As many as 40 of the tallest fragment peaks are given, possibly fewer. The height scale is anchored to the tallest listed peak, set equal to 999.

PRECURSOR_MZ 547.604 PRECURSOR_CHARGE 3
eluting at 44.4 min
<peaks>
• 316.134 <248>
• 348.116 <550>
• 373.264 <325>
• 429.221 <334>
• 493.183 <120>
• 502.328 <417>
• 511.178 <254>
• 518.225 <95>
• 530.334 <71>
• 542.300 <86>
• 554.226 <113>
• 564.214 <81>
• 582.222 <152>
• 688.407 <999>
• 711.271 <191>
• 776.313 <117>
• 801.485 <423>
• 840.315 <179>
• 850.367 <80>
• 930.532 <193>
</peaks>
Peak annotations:
m/z 502.33: y4
m/z 688.41: y5 +W
m/z 801.49: y6 +L
m/z 930.53: y7 +E
m/z 348.12: b3 +M(+15.99)AE
m/z 511.18: b4 +Y
m/z 582.22: b5 +A
m/z 711.27: b6 +E
m/z 840.32: b7 +E
m/z 493.18: b4-H2O
m/z 518.23: b5-CH4SO
m/z 564.21: b5-H2O
m/z 776.31: b7-CH4SO
m/z 554.23: a5
m/z 542.30: internal LWEL
Interpretation: M(+15.99)AEYAEELWELLK
Certainty: very high
Chemical formula: C75H113N15O24S
Calculated mass: 1639.7804 Da
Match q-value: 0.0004
Order taken from the database: M1-E3, E10-K13

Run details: The sample originates from Arabidopsis thaliana. Conditions of this sample: strain: Col-0; time: 2.5 weeks growth; medium: soil, 16 hour photoperiod. Protease for the digest: trypsin. Tandem mass spectra were obtained on Q Exactive.